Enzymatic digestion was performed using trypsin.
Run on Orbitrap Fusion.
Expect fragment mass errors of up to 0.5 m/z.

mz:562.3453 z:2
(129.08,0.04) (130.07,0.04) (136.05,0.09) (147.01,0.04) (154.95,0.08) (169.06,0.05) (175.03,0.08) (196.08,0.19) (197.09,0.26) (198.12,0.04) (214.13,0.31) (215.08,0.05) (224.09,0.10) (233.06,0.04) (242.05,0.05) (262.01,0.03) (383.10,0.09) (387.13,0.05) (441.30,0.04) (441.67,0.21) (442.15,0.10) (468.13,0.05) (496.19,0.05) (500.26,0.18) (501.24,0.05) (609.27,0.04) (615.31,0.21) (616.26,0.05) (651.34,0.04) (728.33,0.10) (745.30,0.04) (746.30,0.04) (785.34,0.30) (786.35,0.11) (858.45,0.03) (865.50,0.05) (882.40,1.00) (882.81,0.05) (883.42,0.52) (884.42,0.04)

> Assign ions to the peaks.
175.03: y1 | 387.13: y3 | 500.26: y4 | 615.31: y5 | 728.33: y6 | 785.34: y7 | 882.40: y8 | 441.67: y8^2 | 242.05: b2 | 865.50: y8-NH3 | 224.09: b2-H2O | 214.13: a2 | 501.24: y4 13C | 616.26: y5 13C | 786.35: y7 13C

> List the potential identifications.
* QLPGIDLLVR	near certain, 99%

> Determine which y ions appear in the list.
y1, y3, y4, y5, y6, y7 and y8.

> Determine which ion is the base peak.
Identity of m/z 882.40: y8 - the last 8 residues (PGIDLLVR), charge 1+.

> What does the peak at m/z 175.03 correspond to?
At m/z 175.03: y1, corresponding to the last residue (R), charge 1+.

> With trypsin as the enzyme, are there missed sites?
No missed cleavages.